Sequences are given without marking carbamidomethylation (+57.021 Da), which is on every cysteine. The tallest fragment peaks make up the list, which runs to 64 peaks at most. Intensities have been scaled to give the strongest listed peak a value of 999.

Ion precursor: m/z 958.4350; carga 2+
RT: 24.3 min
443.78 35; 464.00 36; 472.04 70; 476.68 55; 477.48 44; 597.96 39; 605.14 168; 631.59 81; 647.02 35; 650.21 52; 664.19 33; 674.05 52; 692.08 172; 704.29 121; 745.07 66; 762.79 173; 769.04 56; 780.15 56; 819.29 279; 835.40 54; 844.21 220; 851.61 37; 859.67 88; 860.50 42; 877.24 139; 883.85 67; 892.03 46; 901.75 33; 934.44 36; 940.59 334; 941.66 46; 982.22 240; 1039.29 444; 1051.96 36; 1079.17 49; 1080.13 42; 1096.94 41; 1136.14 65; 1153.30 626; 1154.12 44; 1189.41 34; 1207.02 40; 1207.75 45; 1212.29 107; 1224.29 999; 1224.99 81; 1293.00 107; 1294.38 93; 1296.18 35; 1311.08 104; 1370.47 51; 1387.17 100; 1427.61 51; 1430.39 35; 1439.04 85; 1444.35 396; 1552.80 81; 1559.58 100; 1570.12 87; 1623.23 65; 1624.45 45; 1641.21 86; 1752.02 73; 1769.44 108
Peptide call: IDGADGYANGYDVQMAQK (very high)
Mods: none
Chemical formula: C81H122N22O30S
Mass error: +7.1 ppm
Matched intensity: 65%
Bond coverage: 13 of 17
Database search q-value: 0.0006
Order taken from the database: G3-A4, Q14-Q17
Fragment matches: 472.04 b5 | 605.14 y5 | 664.19 a7 | 674.05 b7-18 | 692.08 b7 | 704.29 y6 | 745.07 b8-18 | 780.15 y14(2+) | 819.29 y7 | 844.21 y16(2+) | 877.24 b9 | 901.75 y17(2+) | 982.22 y8 | 1039.29 y9 | 1079.17 b11-18 | 1153.30 y10 | 1154.12 y10 iso1 | 1212.29 b12 | 1224.29 y11 | 1294.38 b13-17 | 1370.47 y12-17 | 1387.17 y12 | 1444.35 y13 | 1559.58 y14 | 1769.44 b17

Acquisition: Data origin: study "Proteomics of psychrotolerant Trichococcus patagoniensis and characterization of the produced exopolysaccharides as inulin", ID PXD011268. The sample was prepared from Trichococcus patagoniensis. Sample details: strain: DSM 18806T; material: cells; treatment: growth at 30 °C; extract: French press lysate, in-gel tryptic digest; fraction: gel slice c. Enzyme: trypsin. Instrument = LTQ Orbitrap; fragmentation = CID. Fragment tolerance: 0.5 m/z.